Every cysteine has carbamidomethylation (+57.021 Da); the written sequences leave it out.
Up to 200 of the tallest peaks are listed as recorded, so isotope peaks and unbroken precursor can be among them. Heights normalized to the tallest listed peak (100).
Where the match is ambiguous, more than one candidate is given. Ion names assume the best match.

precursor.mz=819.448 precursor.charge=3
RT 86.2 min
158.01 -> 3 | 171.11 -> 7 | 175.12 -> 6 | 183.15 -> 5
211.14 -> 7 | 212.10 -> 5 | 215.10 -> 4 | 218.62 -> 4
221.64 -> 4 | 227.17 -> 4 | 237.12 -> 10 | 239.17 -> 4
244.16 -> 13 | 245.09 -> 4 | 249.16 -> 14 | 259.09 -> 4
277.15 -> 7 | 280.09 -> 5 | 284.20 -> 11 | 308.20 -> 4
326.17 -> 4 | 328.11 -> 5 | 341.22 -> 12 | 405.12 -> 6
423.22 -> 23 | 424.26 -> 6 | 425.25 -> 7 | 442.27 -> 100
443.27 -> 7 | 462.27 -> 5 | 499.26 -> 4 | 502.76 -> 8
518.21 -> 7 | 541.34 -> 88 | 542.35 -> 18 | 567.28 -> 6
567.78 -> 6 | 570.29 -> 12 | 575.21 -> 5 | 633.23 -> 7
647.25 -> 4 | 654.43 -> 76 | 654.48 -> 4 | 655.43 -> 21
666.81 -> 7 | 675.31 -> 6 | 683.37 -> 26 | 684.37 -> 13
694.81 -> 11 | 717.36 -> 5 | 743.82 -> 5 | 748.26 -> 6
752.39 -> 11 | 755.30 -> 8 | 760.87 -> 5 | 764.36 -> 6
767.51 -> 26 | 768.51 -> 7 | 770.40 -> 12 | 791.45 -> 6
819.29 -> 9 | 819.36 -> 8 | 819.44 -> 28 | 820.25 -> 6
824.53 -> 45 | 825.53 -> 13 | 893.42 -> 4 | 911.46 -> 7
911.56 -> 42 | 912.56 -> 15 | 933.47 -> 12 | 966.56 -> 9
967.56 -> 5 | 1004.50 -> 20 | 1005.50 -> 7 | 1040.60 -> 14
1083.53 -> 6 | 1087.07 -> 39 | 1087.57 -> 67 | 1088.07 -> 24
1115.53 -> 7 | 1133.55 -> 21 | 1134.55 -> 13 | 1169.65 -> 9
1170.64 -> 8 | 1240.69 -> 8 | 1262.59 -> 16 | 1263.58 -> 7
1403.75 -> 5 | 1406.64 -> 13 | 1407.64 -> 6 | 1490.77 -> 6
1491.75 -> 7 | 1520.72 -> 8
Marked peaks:
b2+ 171.11
y1+ 175.12
IP-CO internal 183.15
IP internal 211.14
y4++ 221.64
LI internal 227.17
EE internal 259.09
b3+ 284.20
IPP internal 308.20
PLD internal 326.17
PPLD internal 423.22
y4-H2O+ 424.26
y4-NH3+ 425.25
y4+ 442.27
y4+ isotope 443.27
y5+ 541.34
y5+ isotope 542.35
PPLDF internal 570.29
y6+ 654.43
y6+ isotope 655.43
PPLDFI internal 683.37
PPLDFI internal isotope 684.37
y7+ 767.51
y7+ isotope 768.51
parent+++ 819.44
y8+ 824.53
y8+ isotope 825.53
y9+ 911.56
y9+ isotope 912.56
b9+ 966.56
b9+ isotope 967.56
y10+ 1040.60
y20++ 1087.07
y20++ isotope 1087.57
y20++ 2nd isotope 1088.07
y11+ 1169.65
y11+ isotope 1170.64
y12+ 1240.69
y13+ 1403.75
y14+ 1490.77
Peptide matches:
* GLIPPLDFISYAEESGLIVPLGR	very high
Modifications: none; Chemical formula: C115H182N26O33; Calculated monoisotopic mass: 2455.3363 Da; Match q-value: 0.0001; Residues whose order the peaks leave open: G1-L2, P4-I9, P20-G22

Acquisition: enzyme=trypsin. Instrument = Orbitrap Fusion Lumos; fragmentation = HCD.